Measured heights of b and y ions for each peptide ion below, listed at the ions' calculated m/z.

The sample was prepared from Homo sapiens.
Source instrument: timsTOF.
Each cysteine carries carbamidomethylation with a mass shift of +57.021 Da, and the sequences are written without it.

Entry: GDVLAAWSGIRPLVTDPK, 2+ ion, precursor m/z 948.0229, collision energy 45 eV
244.166 736 y2
272.124 944 b3
456.245 545 b5
672.393 300 y6
713.362 999 b7
1095.652 536 y10
1182.684 518 y11
1651.880 354 b16

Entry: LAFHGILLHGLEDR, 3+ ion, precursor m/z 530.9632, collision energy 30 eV
363.680 482 y6++
419.188 142 y3
420.222 548 y7++
469.256 446 b4
476.764 593 y8++
501.798 527 b9++
526.277 411 b5
530.309 542 b10++
532.273 289 y4
533.306 487 y9++
561.817 893 y10++
589.294 603 y5
630.346 943 y11++
639.361 314 b6
651.372 294 b12++
703.881 335 y12++
708.885 401 b13++
726.353 456 y6
739.399 431 y13++
752.445 999 b7
839.437 669 y7
865.529 193 b8
952.521 345 y8
1065.605 177 y9
1122.627 188 y10

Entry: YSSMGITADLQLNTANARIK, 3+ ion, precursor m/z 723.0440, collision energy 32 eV
251.103 533 b2
338.135 390 b3
469.175 560 b4
526.197 148 b5
849.979 999 y16++
915.499 484 y17++
959.015 627 y18++

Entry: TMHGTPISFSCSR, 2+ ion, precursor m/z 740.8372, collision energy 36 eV
370.154 925 b3
427.176 260 b4
509.214 217 y4
528.224 999 b5
625.276 581 b6
656.282 135 y5
738.360 503 b7
743.314 527 y6
825.392 298 b8
856.398 213 y7
953.451 829 y8
972.461 163 b9
1054.499 143 y9
1111.520 364 y10
1248.579 135 y11